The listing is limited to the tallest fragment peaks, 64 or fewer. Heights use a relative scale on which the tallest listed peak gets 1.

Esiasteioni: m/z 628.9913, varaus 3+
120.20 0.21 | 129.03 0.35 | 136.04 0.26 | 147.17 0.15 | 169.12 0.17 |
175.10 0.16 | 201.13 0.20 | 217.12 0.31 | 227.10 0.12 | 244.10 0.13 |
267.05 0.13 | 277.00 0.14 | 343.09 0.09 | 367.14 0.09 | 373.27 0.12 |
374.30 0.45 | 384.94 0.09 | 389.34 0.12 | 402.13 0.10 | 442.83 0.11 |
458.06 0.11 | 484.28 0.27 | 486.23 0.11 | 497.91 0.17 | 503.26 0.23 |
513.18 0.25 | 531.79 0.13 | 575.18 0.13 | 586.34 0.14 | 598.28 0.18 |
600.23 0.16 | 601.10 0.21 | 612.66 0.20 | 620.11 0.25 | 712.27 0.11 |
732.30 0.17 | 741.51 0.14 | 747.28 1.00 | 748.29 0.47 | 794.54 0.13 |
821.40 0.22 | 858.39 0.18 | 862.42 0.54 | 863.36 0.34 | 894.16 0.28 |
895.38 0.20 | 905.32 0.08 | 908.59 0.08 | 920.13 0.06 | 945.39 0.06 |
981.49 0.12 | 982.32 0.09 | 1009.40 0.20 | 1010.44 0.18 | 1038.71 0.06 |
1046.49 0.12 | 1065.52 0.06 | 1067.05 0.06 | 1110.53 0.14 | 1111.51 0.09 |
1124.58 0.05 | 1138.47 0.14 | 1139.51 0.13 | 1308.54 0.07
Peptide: LRVDYTGGFEPFNTLR [very strong]
Calculated mass: 1883.9530 Da
Precursor error: -0.5 ppm
Backbone bonds with an ion: 7 of 15
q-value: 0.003
Observed mass: 1883.952 Da
Fragment annotation: 136.04 is immonium Y | 175.10 is y1 | 374.30 is y6^2 | 484.28 is b4 | 486.23 is y4-17 | 503.26 is y4 | 531.79 is y9-18^2 | 620.11 is y11^2 | 747.28 is y6 | 858.39 is y7-18 | 862.42 is b8 | 863.36 is b8 13C | 1009.40 is b9 | 1138.47 is b10 | 1139.51 is b10 13C

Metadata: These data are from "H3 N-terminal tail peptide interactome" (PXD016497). The sample material stems from Xenopus laevis. Conditions of this sample: material: egg extract; extract: biotinylated H3.3 N-terminal tail peptide pull-down, streptavidin beads. Proteolysis: trypsin. Mass spectrometer Orbitrap Fusion, fragmentation HCD. Expect fragment mass errors of up to 0.5 m/z.